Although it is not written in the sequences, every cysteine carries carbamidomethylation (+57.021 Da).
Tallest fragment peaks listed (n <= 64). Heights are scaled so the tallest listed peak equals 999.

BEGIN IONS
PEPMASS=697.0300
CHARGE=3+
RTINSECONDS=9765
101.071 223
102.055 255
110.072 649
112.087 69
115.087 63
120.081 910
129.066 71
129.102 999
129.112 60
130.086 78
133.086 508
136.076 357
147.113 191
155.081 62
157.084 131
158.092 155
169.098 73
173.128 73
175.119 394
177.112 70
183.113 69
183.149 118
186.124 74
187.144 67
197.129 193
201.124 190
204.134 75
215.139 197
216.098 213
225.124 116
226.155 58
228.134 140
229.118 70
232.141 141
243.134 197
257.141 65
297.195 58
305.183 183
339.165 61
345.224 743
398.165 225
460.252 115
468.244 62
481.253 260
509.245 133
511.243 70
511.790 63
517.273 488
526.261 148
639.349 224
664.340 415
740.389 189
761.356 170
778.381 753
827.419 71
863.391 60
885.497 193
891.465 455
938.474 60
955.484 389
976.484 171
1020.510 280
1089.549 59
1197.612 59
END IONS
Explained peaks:
* 175.119 = y1 +R
* 232.141 = y2 +G
* 345.224 = y3 +L
* 460.252 = y4 +D
* 517.273 = y5 +G
* 664.340 = y6 +F
* 778.381 = y7 +N
* 891.465 = y8 +I
* 1020.510 = y9 +E
* 226.155 = b2 +KP
* 297.195 = b3 +A
* 526.261 = b5 +ND
* 639.349 = b6 +I
* 740.389 = b7 +T
* 827.419 = b8 +S
* 955.484 = b9 +Q
* 1197.612 = b11 +LE
* 158.092 = y1-NH3
* 761.356 = y7-NH3
* 169.098 = int. PA
* 187.144 = int. IT-CO
* 197.129 = int. IT-H2O
* 201.124 = int. DI-CO
* 215.139 = int. IT
* 216.098 = int. SQ
* 225.124 = int. LE-H2O
* 228.134 = int. IN
* 229.118 = int. DI
* 243.134 = int. LE
* 398.165 = int. PAND
* 101.071 = Q immonium
* 102.055 = E immonium
* 112.087 = R-NH3 immonium
* 120.081 = F immonium
Rank 1: KPANDITSQLEINFGDLGR selected as M+1
Reliability: 0.90
Modified residues: none
Formula: C90H146N26O31
Source protein: SERPINE1 mRNA-binding protein 1 (SERBP1, Q8NC51)
Protein positions: 346-364
Organism: Homo sapiens

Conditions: The sample comes from Homo sapiens. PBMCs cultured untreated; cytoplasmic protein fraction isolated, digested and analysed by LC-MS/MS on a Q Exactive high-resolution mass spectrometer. Conditions of this sample: material: peripheral blood mononuclear cells; treatment: untreated control; extract: cytoplasmic proteins; method: LC-MS/MS, Q Exactive. Proteins were cut into peptides with trypsin. Fragmentation was done with HCD.